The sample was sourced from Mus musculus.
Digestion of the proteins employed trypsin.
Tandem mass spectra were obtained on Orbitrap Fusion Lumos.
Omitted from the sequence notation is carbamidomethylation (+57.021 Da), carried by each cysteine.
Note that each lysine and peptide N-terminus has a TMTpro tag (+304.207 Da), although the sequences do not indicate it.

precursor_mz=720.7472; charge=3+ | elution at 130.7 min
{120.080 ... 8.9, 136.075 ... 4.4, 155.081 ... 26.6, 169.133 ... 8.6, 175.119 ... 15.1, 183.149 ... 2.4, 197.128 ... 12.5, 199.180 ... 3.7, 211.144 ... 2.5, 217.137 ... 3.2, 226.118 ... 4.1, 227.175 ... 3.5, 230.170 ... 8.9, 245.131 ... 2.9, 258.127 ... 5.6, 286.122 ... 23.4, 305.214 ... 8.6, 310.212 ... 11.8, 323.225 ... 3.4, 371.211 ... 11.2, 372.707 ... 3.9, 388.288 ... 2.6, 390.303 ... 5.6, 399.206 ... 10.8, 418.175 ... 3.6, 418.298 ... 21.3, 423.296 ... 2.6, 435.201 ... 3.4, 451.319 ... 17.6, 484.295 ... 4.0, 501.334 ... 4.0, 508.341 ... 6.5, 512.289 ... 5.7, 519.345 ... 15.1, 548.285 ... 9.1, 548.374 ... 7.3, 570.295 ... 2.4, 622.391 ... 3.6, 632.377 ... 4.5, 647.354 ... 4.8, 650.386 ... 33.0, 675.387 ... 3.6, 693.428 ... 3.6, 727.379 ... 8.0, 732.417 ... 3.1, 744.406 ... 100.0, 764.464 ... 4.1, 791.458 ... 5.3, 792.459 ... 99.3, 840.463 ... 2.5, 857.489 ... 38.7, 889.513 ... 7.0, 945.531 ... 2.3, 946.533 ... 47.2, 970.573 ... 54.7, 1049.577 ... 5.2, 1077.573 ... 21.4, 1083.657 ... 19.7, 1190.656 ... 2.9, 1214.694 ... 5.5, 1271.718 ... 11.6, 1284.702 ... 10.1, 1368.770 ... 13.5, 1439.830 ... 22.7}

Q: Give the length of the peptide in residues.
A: Its length is 17 residues.

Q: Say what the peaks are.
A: y1 +R = 175.12 | y3 +ME = 435.20 | y4 +I = 548.29 | y5 +V = 647.35 | y6 +P = 744.41 | y6^2+ = 372.71 | y7 +L = 857.49 | y8 +L = 970.57 | y9 +I = 1083.66 | y10 +M = 1214.69 | y11 +G = 1271.72 | y12 +P = 1368.77 | b1 +I = 418.30 | b2 +T = 519.35 | b3 +M = 650.39 | b5 +AA = 792.46 | b6 +P = 889.51 | b7 +G = 946.53 | b8 +M = 1077.57 | b9 +I = 1190.66 | y3-NH3 = 418.18 | y6-NH3 = 727.38 | y7-NH3 = 840.46 | b2-H2O = 501.33 | b3-H2O = 632.38 | a1 = 390.30 | a3 = 622.39 | a5 = 764.46 | a8 = 1049.58 | internal PG = 155.08 | internal PV-CO = 169.13 | internal LP-CO = 183.15 | internal PV = 197.13 | internal IL-CO = 199.18 | internal LP = 211.14 | internal MI-CO = 217.14 | internal APG = 226.12 | internal IL = 227.18 | internal MI = 245.13 | internal PGM = 286.12 | internal LPV = 310.21 | internal PGMI = 399.21 | internal LLPV = 423.30 | internal PGMIL = 512.29 | internal PVIME = 570.30 | intact tag = 305.21

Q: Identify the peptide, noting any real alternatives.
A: ITMAAPGMILLPVIMER
Certainty: very strong

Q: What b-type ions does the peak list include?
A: b1, b2, b3, b5, b6, b7, b8 and b9.

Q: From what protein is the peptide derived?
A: Sideroflexin-2 (Sfxn2, Q925N2), residues 233 to 249.